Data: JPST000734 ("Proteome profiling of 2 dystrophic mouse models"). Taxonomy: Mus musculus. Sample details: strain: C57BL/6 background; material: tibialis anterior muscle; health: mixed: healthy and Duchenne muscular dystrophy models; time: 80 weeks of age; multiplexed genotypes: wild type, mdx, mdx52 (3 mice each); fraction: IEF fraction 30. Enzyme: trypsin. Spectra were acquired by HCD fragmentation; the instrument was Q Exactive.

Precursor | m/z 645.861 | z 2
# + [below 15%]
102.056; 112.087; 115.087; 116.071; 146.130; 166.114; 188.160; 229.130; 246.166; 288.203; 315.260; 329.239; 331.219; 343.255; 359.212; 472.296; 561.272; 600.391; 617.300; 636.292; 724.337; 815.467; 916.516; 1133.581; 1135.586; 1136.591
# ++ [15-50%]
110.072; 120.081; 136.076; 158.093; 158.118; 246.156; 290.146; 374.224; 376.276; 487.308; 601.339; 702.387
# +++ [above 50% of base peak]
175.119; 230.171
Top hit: (tmt)-LEETITQ(deam)AR
Reliability: confident
Calculated mass: 1289.7030 Da
Share of listed intensity explained: 52%
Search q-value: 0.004
Protein: Voltage-dependent calcium channel subunit alpha-2/delta-1 (Cacna2d1, O08532)
Observed mass: 1289.707 Da
Fragment ions: y1 175.119; intact tag 230.171; y2 246.156; y1-NH3 158.093; b3 601.339; b4 702.387; b2 472.296; a1 315.260; b1 343.255; immonium R-NH3 112.087; y2-NH3 229.130; b5 815.467; immonium E 102.056; b6 916.516